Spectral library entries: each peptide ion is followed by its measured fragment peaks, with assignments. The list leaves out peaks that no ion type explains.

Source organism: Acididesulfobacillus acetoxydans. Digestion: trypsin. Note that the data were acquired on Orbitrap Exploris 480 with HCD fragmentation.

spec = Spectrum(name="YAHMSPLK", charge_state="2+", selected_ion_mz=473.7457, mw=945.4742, Mz=[104.0531, 110.0719, 129.1029, 130.0873, 136.0767, 147.1135, 207.1152, 356.6965, 357.2501, 372.1682, 392.2166, 444.2835, 572.2278, 575.3268, 590.2448, 712.3872], i=[9, 44, 100, 25, 27, 63, 12, 41, 13, 15, 14, 13, 7, 25, 16, 13], annotation=["imm. M", "imm. H", "y1-H2O", "y1-NH3", "imm. Y", "y1", "a2", "y6++", "y3", "b3", "y7++", "y4", "b5-H2O", "y5", "b5", "y6"])
Probability correct: 99%

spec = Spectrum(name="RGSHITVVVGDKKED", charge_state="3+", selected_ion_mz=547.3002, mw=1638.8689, Mz=[110.0722, 276.1599, 317.6764, 326.6812, 367.2097, 376.2162, 391.1853, 425.7549, 438.2227, 439.2316, 541.3067, 551.3092, 634.3409, 691.3327, 790.3967, 889.4684], i=[43, 24, 100, 77, 55, 48, 22, 31, 79, 31, 20, 21, 20, 75, 64, 50], annotation=["imm. H", "b5++", "b6-H2O++", "b6++", "b7-H2O++", "b7++", "y3", "b8++", "b4", "SHIT internal", "precursor-H2O+++", "b5", "b6-H2O", "y6", "y7", "y8"])
Probability correct: 99%

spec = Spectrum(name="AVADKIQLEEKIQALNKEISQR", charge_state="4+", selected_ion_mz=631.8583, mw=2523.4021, Mz=[102.0558, 143.1187, 171.1140, 175.1195, 183.1152, 201.1252, 315.1694, 390.2136, 428.2544, 503.3002, 589.3327, 589.5816, 593.8381, 627.6115, 627.8570, 650.3826, 714.4221, 723.4182, 760.4322, 761.7637, 770.4380, 778.9412, 785.4465, 818.4722, 834.4732, 843.4612, 874.4700, 900.0162, 955.5355, 964.0388, 1020.5800], i=[9, 100, 36, 13, 8, 12, 9, 12, 8, 19, 21, 15, 8, 10, 7, 12, 9, 17, 9, 16, 8, 15, 93, 11, 9, 18, 13, 18, 11, 24, 24], annotation=["imm. E", "a2", "b2", "y1", "IS-H2O internal", "IS internal", "ADK internal", "y3", "ADKI internal", "y4", "y20++++", "y20++++ isotope", "y10++", "precursor-NH3++++", "precursor-NH3++++ isotope", "y11++", "y12++", "y18+++", "y6", "y19+++", "y13-NH3++", "y13++", "y20+++", "y21+++", "y14-H2O++", "y14++", "y7", "y15++", "y16-NH3++", "y16++", "y17++"])
Probability correct: 99%